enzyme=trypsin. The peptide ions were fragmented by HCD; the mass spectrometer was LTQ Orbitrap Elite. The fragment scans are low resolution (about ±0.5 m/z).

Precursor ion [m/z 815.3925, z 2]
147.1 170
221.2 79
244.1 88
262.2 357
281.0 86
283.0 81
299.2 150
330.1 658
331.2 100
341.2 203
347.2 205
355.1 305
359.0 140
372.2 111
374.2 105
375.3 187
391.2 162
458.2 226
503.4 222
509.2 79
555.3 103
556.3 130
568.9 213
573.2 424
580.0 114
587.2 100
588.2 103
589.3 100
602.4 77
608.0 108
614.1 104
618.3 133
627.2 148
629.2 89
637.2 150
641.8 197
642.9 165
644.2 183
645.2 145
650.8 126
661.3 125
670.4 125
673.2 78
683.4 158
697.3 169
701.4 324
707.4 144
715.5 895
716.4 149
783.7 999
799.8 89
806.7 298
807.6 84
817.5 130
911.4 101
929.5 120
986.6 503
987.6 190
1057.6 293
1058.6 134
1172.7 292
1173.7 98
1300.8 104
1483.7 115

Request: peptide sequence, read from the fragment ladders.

Since the precursor at m/z 815.3925 has charge 2+, its neutral mass is 1628.770 Da.

y ladder as read from the C-terminus, with water plus a proton (19.018) as the base:
y1 147.1: +128.1 = K/Q
y2 262.2: +115.1 = D
y3 375.3: +113.1 = L/I
y4 503.4: +128.1 = K/Q
y5 618.3: +114.9 = D
y6 715.5: +97.2 = P
y8 929.5: +214.0 = perhaps D + V, or L/I + T (order unknown)
y9 986.6: +57.1 = G
y10 1057.6: +71.0 = A
y11 1172.7: +115.1 = D
y12 1300.8: +128.1 = K/Q
From: last y ion; to: whole peptide (MH+); difference: 329.0 = a stretch of undetermined residues

b series (read from the N-terminus; start 1.007, a proton):
b 330.1: +329.1 = a stretch of undetermined residues
b 458.2: +128.1 = K/Q
b 573.2: +115.0 = D
b 644.2: +71.0 = A
b 701.4: +57.2 = G
b 1483.7: +782.3 = a stretch of undetermined residues
Difference between MH+ less water and the last b ion: 128.1 = K/Q

What the steps support is [329.1](K/Q)DAG[214.0]PD(K/Q)LD(K/Q); they leave the rest open. Leu and Ile weigh the same, so both are written L.

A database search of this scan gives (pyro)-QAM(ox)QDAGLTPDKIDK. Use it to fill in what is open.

Gap 329.1 -> (pyro)-QAM(ox) (329.105)
Gap 214.0 -> LT (214.132)
Total: 1628.772 Da calculated, 1628.770 Da from the precursor.

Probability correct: 99%
Fragment assignments: 147.1 y1; 262.2 y2; 375.3 y3; 503.4 y4; 618.3 y5; 715.5 y6; 929.5 y8; 986.6 y9; 1057.6 y10; 1172.7 y11; 1300.8 y12; 650.8 y12++; 330.1 b3; 458.2 b4; 573.2 b5; 644.2 b6; 701.4 b7; 1483.7 b14; 244.1 y2-H2O; 555.3 b5-H2O; 556.3 b5-NH3; 627.2 b6-NH3; 683.4 b7-H2O; 673.2 a7; 806.7 p-H2O++; 716.4 y6 iso1; 987.6 y9 iso1; 1058.6 y10 iso1; 1173.7 y11 iso1